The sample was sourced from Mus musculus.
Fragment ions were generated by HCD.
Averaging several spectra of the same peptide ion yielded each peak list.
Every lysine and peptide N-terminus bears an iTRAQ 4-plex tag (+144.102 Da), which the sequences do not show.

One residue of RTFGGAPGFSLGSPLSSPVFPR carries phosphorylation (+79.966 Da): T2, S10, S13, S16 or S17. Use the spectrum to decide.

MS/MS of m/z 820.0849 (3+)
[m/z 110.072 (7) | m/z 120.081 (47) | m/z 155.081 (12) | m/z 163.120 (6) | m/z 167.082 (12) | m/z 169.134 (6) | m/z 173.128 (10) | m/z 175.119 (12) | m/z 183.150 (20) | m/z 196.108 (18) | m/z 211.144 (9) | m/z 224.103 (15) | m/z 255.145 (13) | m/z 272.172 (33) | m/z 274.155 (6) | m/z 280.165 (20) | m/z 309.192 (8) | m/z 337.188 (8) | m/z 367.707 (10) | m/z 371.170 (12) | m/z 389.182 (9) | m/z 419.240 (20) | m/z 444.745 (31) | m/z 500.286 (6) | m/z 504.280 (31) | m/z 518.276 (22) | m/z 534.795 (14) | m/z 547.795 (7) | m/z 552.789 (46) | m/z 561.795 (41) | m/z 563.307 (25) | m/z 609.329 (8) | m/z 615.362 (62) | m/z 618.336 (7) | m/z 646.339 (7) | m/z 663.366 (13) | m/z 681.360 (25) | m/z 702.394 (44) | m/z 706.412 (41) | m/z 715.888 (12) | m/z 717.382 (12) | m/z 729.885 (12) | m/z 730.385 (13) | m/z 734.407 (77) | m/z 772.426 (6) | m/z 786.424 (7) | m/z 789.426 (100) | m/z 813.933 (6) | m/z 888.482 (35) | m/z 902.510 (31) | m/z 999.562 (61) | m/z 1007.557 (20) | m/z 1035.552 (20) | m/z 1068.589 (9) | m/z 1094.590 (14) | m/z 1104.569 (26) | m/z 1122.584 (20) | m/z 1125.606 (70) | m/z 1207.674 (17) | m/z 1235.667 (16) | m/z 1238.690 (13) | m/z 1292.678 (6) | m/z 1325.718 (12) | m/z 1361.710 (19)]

The site is S13, that is, RTFGGAPGFSLGS(+79.97)PLSSPVFPR. The observation of b10 2+ at 561.795, b10 at 1122.584 and b11 at 1235.667 is consistent with S13 and inconsistent with S10. y7 at 789.426, y8 at 902.510 and y9 at 999.562 can be matched with the modification on S13, but not with it on S16. Putting the modification on S13 matches y6 at 702.394, y7 at 789.426 and y9 at 999.562; putting it on S17 does not.

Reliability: 0.99
Fragment ions: y1 at 175.119, y2 at 272.172, y3 at 419.240, y5 at 615.362, y6 at 702.394, y7 at 789.426, y8 at 902.510, y9 at 999.562, y9 2+ at 500.286, b5 at 663.366, b6 at 734.407, b6 2+ at 367.707, b8 at 888.482, b8 2+ at 444.745, b9 at 1035.552, b9 2+ at 518.276, b10 at 1122.584, b10 2+ at 561.795, b11 at 1235.667, b11 2+ at 618.336, b12 at 1292.678, y2-NH3 at 255.145, y10-H3PO4 at 1068.589, y10-H3PO4 2+ at 534.795, y11-H3PO4 at 1125.606, y11-H3PO4 2+ at 563.307, y12-H3PO4 at 1238.690, y13-H3PO4 at 1325.718, y16-H3PO4 2+ at 813.933, b5-NH3 at 646.339, b6-NH3 at 717.382, b10-H2O at 1104.569, b10-H2O 2+ at 552.789, b11-H2O 2+ at 609.329, b13-H3PO4 at 1361.710, b13-H3PO4 2+ at 681.360, b14-H3PO4 2+ at 729.885, b15-H3PO4 2+ at 786.424, a6 at 706.412, a9 at 1007.557, a10 at 1094.590, a11 at 1207.674, int. PG at 155.081, int. PL-CO at 183.150, int. PL at 211.144, int. PGFS at 389.182, immonium F at 120.081, b14-H3PO4 2+ isotope at 730.385